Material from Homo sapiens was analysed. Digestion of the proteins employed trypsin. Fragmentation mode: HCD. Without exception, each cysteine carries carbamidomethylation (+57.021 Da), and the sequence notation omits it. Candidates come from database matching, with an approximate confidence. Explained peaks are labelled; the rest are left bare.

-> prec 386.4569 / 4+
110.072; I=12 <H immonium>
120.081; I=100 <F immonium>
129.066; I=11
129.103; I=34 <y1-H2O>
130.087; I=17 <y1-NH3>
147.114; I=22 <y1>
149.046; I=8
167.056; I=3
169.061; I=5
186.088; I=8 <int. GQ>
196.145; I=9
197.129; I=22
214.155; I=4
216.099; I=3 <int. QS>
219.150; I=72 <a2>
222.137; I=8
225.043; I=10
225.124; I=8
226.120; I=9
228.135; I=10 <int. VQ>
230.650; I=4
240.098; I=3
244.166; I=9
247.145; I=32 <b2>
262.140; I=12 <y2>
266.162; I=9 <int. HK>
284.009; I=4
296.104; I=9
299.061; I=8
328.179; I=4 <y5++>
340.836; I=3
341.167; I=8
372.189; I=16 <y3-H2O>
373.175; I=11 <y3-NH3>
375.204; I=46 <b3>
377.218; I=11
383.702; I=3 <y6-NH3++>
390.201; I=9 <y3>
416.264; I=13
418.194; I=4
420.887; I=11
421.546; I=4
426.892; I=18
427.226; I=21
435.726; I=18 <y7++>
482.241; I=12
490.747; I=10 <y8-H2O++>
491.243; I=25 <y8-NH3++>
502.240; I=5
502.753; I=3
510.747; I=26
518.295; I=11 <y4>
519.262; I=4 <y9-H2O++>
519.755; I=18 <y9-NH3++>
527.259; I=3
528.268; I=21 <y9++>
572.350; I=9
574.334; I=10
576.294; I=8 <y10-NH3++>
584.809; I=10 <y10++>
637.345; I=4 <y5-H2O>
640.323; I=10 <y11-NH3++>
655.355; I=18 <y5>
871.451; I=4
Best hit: FVQLGQSQHKQDK
Est. probability: 0.99
PTMs: none; Mass error: +2.2 ppm; Explained intensity: 66%; Bond coverage: 9 of 12; Source protein: Polyphosphoinositide phosphatase (FIG4, Q92562); Observed mass: 1541.798 Da; Order taken from the database: F1-V2, G5-Q6, S7-Q8